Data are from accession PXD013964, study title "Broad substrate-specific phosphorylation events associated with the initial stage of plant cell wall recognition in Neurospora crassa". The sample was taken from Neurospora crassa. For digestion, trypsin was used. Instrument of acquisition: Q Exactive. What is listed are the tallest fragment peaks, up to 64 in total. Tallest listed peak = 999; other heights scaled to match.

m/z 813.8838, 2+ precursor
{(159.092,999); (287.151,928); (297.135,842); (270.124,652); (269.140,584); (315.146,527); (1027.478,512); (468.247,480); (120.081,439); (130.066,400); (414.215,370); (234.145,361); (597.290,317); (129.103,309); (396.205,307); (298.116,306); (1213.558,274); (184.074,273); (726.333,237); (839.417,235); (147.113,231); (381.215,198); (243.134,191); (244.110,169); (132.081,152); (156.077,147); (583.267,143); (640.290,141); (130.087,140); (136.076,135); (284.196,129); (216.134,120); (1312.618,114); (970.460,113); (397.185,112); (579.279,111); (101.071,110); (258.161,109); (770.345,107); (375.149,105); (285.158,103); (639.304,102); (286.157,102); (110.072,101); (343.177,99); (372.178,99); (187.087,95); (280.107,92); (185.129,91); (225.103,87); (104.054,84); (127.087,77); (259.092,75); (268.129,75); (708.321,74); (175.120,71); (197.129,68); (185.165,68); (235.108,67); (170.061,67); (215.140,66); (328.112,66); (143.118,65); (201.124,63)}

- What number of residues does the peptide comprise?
  The peptide is 13 residues long.

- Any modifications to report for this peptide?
  Negative.

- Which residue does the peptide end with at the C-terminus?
  Lysine [K].

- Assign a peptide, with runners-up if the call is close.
  QWVWGMLEESFSK
Estimated confidence: confident, 99%

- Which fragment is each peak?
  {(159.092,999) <imm(W)>; (287.151,928) <a2>; (297.135,842) <b2-H2O>; (270.124,652) <unknown>; (269.140,584) <unknown>; (315.146,527) <b2>; (1027.478,512) <y9>; (468.247,480) <y4>; (120.081,439) <imm(F)>; (130.066,400) <unknown>; (414.215,370) <b3>; (234.145,361) <y2>; (597.290,317) <y5>; (129.103,309) <y1-H2O>; (396.205,307) <b3-H2O>; (298.116,306) <b2-NH3>; (1213.558,274) <y10>; (184.074,273) <unknown>; (726.333,237) <y6>; (839.417,235) <y7>; (147.113,231) <y1>; (381.215,198) <y3>; (243.134,191) <internal-LE>; (244.110,169) <internal-WG>; (132.081,152) <unknown>; (156.077,147) <unknown>; (583.267,143) <b4-NH3>; (640.290,141) <b5-NH3>; (130.087,140) <y1-NH3>; (136.076,135) <unknown>; (284.196,129) <unknown>; (216.134,120) <y2-H2O>; (1312.618,114) <y11>; (970.460,113) <y8>; (397.185,112) <b3-NH3>; (579.279,111) <y5-H2O>; (101.071,110) <a1>; (258.161,109) <internal-WV-CO>; (770.345,107) <b6-H2O>; (375.149,105) <internal-WGM>; (285.158,103) <unknown>; (639.304,102) <b5-H2O>; (286.157,102) <internal-WV>; (110.072,101) <unknown>; (343.177,99) <internal-VWG>; (372.178,99) <internal-LEE>; (187.087,95) <unknown>; (280.107,92) <unknown>; (185.129,91) <unknown>; (225.103,87) <unknown>; (104.054,84) <imm(M)>; (127.087,77) <unknown>; (259.092,75) <internal-EE>; (268.129,75) <unknown>; (708.321,74) <y6-H2O>; (175.120,71) <unknown>; (197.129,68) <unknown>; (185.165,68) <unknown>; (235.108,67) <internal-SF>; (170.061,67) <unknown>; (215.140,66) <internal-LE-CO>; (328.112,66) <unknown>; (143.118,65) <unknown>; (201.124,63) <unknown>}

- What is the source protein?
  2-oxoglutarate dehydrogenase, mitochondrial (tca-7, Q7SC30), residues 726 to 738.

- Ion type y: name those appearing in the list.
  y1, y2, y3, y4, y5, y6, y7, y8, y9, y10 and y11.

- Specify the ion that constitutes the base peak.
  Identity of m/z 159.092: imm(W) - the immonium ion of tryptophan.